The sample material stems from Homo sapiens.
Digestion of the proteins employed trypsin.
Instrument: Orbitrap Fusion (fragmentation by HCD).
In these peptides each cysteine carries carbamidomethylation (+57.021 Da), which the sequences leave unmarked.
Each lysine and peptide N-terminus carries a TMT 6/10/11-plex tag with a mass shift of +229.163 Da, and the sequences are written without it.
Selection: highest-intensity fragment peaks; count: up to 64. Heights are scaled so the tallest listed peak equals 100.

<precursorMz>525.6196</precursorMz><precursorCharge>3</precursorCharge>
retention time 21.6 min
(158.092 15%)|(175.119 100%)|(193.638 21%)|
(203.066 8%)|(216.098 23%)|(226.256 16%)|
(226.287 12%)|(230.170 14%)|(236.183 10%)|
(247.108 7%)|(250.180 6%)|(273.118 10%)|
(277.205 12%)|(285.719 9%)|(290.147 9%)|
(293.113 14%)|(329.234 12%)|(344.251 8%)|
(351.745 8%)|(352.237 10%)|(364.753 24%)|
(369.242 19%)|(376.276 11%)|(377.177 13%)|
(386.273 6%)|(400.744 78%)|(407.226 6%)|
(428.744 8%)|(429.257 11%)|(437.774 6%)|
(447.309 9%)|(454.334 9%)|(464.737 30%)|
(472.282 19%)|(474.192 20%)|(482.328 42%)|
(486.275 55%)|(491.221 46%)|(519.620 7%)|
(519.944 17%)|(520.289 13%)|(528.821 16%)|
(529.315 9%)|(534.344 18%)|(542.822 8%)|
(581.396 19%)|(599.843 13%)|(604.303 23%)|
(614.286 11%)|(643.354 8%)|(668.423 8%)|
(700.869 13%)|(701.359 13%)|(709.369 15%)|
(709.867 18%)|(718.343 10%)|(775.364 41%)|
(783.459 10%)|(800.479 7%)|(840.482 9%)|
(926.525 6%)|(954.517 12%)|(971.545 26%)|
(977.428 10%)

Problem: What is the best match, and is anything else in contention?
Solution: RLVSDGNINSDR (99%)

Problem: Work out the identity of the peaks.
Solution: {"y1-NH3": 158.09, "y1": 175.12, "b1 2+": 193.64, "SD internal": 203.07, "whole tag": 230.17, "b2 2+": 250.18, "y2-NH3": 273.12, "y2": 290.15, "y3": 377.18, "b1": 386.27, "b5 2+": 400.74, "b6 2+": 429.26, "y4-NH3": 474.19, "b2-NH3": 482.33, "b7 2+": 486.28, "y4": 491.22, "precursor-H2O 3+": 519.62, "precursor-NH3 3+": 519.94, "b8 2+": 542.82, "b3-NH3": 581.40, "b9 2+": 599.84, "y5": 604.30, "b10 2+": 643.35, "b4-NH3": 668.42, "b11 2+": 700.87, "y6": 718.34, "y7": 775.36, "b5-NH3": 783.46, "b5": 800.48, "b6-NH3": 840.48, "b7-NH3": 954.52, "b7": 971.55, "y9": 977.43}

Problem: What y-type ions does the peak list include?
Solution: y1, y2, y3, y4, y5, y6, y7 and y9.

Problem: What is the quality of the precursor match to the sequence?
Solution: Error -0.3 ppm vs. calculated m/z 525.6198.

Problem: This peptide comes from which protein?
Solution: Spectrin beta chain, non-erythrocytic 1 (SPTBN1, Q01082), residues 1234 to 1245.

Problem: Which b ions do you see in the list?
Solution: b1, b2, b5, b6, b7, b8, b9, b10 and b11.